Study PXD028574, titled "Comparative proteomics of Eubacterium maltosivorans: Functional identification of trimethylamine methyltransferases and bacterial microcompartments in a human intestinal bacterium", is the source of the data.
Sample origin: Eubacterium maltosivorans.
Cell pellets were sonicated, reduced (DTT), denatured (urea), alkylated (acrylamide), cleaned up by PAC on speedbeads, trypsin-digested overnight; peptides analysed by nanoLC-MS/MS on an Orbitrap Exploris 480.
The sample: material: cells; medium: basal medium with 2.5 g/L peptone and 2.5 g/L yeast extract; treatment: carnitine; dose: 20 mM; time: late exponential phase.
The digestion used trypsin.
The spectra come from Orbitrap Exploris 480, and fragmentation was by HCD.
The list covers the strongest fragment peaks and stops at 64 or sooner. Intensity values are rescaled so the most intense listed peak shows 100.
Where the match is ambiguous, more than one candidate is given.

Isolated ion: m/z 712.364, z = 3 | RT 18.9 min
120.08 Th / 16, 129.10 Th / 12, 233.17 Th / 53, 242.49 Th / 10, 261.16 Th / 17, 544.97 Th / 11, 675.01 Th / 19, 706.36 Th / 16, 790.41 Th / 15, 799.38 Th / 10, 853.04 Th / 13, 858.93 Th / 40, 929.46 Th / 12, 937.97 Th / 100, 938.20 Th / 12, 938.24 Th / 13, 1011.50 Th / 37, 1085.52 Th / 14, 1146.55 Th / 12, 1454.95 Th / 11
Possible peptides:
1) IFSAPERSEEAKGEIVNMK (prob. 90%)
PTMs: none
Calculated mass: 2134.0729 Da
Intensity explained: 74%
Protein match: Electron transfer flavoprotein subunit alpha (CPZ25_002240, A0A4P9C4F4)
Position in protein: 232-250
Organism: Eubacterium maltosivorans
Precursor neutral mass: 2134.070 Da
Order not fixed by the main ion series: S3-A4, P5-E10, A11-K12, G13-N17, M18-K19
Matched peaks:
- 120.08: imm F
- 129.10: y1-H2O
- 233.17: a2
- 261.16: b2
- 706.36: parent-H2O^3+
- 790.41: y7
- 858.93: y15^2+
- 929.46: b17^2+
- 937.97: y17^2+
- 1011.50: y18^2+
- 1146.55: b10